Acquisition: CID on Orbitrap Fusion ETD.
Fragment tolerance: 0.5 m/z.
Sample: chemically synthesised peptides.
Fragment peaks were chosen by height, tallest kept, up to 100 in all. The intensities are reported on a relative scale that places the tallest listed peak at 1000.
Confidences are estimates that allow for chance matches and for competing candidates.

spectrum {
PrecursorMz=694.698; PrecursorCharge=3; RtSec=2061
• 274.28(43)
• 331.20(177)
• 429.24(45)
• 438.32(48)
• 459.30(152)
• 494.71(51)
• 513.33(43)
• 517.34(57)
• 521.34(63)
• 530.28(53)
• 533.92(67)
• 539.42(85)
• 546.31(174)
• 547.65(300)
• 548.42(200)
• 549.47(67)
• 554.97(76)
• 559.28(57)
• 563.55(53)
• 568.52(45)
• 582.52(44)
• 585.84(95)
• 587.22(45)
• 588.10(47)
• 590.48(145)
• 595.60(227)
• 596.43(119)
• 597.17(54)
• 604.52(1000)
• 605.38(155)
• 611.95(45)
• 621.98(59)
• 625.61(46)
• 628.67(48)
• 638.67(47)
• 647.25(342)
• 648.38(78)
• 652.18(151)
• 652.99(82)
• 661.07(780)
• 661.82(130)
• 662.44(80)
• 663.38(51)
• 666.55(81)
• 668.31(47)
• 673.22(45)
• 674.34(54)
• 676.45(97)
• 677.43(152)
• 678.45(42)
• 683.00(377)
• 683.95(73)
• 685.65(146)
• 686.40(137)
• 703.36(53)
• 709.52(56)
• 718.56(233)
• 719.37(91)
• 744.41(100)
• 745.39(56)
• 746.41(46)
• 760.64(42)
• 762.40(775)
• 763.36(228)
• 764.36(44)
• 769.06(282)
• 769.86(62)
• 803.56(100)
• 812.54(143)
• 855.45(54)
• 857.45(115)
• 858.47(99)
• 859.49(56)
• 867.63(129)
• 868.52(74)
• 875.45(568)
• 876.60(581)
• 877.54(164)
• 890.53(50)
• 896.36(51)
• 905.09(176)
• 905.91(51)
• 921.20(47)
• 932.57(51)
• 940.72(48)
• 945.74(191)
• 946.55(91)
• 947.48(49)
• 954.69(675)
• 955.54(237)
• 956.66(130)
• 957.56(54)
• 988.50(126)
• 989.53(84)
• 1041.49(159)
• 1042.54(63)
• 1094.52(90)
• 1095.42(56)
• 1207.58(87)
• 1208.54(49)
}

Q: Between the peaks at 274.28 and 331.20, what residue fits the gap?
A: The gap is 56.92, which matches glycine (G), residue mass 57.02.

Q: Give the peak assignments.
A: 274.28 is y2 | 331.20 is y3 | 459.30 is y4 | 546.31 is y5 | 647.25 is y6 | 875.45 is y8 | 988.50 is y9 | 568.52 is y10++ | 661.82 is y19+++ | 890.53 is b9 | 1094.52 is b11 | 547.65 is b11++ | 1207.58 is b12 | 604.52 is b12++ | 718.56 is b14++ | 769.06 is b15++ | 812.54 is b16++ | 876.60 is b17++ | 905.09 is b18++ | 954.69 is b19++ | 857.45 is y8-H2O | 803.56 is b16-H2O++ | 867.63 is b17-H2O++ | 945.74 is b19-H2O++ | 661.07 is y12++ or b13++ | 744.41 is b8-H2O or y7-H2O | 762.40 is y7 or b8 | 989.53 is y9 isotope | 1095.42 is b11 isotope | 1208.54 is b12 isotope

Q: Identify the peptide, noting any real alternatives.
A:
#1 VAATAHNPQGFLIDTSQGVR, high

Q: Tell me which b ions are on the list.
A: b9, b11, b12, b14, b15, b16, b17, b18 and b19.